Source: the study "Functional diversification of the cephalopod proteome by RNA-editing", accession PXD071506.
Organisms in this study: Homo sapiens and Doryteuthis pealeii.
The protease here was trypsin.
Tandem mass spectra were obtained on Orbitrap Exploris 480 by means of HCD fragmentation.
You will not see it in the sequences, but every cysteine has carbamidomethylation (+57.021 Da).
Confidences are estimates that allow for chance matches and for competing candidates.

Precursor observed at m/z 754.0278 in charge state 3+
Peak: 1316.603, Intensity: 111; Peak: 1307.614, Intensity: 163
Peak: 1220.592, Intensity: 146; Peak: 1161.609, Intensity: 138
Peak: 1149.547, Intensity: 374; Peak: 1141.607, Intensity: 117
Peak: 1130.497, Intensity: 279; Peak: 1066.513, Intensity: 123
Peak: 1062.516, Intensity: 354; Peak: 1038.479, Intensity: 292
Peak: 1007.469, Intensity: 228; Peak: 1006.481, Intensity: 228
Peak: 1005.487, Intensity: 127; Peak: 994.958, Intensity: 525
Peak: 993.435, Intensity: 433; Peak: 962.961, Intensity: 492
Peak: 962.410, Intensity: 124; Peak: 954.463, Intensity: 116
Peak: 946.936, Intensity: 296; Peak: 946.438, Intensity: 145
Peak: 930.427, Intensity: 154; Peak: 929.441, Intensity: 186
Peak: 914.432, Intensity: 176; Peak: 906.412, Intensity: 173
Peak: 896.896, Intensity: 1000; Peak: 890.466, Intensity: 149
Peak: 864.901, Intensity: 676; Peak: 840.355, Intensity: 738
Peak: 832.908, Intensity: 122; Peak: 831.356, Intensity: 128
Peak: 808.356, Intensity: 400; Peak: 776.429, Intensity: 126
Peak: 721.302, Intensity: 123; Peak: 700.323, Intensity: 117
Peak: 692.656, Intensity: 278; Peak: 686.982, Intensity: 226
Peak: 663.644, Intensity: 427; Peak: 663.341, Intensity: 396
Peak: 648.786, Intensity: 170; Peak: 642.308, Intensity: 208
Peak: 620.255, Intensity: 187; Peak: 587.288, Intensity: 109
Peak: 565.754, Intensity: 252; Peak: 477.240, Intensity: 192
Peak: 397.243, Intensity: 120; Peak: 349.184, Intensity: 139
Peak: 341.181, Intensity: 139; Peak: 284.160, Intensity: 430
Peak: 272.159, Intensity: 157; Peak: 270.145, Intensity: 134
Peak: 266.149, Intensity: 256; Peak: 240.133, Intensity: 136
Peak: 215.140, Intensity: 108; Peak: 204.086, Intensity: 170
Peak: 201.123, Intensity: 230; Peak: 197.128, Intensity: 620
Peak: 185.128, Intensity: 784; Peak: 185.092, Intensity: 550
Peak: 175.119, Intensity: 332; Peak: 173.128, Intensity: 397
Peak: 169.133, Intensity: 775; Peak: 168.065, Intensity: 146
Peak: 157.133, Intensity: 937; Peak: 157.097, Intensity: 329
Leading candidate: ALSPVLSEM(+15.99)SVHSTAM(+15.99)SHTSR
Certainty: 99%
PTMs: oxidation on M9 and oxidation on M16
Calculated mass: 2259.0624 Da
Matched intensity: 56%
Observed mass: 2259.062 Da
What each peak is:
m/z 896.896: y_16++
m/z 157.133: a_2
m/z 185.128: b_2
m/z 840.355: y_15++
m/z 864.901: y_16-CH4SO++
m/z 994.958: y_18++
m/z 962.961: y_18-CH4SO++
m/z 993.435: y_9
m/z 284.160: internal SPV
m/z 663.644: y_18+++
m/z 808.356: y_15-CH4SO++
m/z 175.119: y_1
m/z 946.936: y_17++ iso1
m/z 1038.479: y_19++
m/z 1130.497: y_10
m/z 692.656: y_19+++
m/z 266.149: internal SPV-H2O
m/z 565.754: y_10++
m/z 1006.481: y_19-CH4SO++
m/z 929.441: y_9-CH4SO
m/z 914.432: y_17-CH4SO++
m/z 906.412: y_8
m/z 272.159: b_3
m/z 946.438: y_17++
m/z 831.356: y_15-H2O++
m/z 397.243: internal LSPV
m/z 1316.603: y_12
m/z 587.288: y_5